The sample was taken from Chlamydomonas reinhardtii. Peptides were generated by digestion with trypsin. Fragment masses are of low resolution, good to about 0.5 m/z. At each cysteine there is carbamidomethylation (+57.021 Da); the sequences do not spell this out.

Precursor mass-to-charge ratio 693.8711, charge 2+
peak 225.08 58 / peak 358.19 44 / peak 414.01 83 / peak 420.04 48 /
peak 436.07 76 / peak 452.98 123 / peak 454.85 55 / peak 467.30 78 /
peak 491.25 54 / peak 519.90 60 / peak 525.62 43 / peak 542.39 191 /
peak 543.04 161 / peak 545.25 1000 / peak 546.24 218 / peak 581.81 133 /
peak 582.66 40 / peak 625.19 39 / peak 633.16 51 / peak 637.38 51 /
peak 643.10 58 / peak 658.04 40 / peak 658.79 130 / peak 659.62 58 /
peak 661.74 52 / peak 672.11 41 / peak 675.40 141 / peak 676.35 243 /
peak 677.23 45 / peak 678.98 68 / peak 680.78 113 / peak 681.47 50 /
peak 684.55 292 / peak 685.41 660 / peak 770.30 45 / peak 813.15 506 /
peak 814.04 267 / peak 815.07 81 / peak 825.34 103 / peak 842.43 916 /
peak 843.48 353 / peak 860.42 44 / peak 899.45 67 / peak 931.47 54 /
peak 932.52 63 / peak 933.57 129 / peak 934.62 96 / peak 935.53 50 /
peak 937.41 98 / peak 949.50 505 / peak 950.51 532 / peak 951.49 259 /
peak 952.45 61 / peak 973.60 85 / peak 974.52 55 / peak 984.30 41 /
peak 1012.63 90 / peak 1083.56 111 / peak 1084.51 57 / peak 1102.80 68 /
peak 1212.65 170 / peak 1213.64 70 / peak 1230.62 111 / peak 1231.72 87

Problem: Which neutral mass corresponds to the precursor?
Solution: 1385.728 Da. Working: subtract the proton mass 1.00728 from the m/z, then multiply by 2.

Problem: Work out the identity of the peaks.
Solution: 545.25 (y5) | 860.42 (y8) | 973.60 (y9) | 1230.62 (y11) | 842.43 (b7) | 899.45 (b8) | 1012.63 (b9) | 1083.56 (b10) | 542.39 (b10^2) | 1212.65 (b11) | 358.19 (y3-17) | 825.34 (b7-17) | 546.24 (y5 iso1) | 843.48 (b7 iso1) | 974.52 (y9 iso1) | 1231.72 (y11 iso1)

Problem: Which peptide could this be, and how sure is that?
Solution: RQEISIDGIAER
Certainty: confident, 99%

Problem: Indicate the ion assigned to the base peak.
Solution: The peak at m/z 545.25 is y5: the last 5 residues (GIAER), charge 1+.

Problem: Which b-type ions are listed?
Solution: b7, b8, b9, b10 and b11.

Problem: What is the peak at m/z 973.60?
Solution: m/z 973.60 is y9: the last 9 residues (ISIDGIAER), charge 1+.

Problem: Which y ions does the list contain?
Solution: y5, y8, y9 and y11.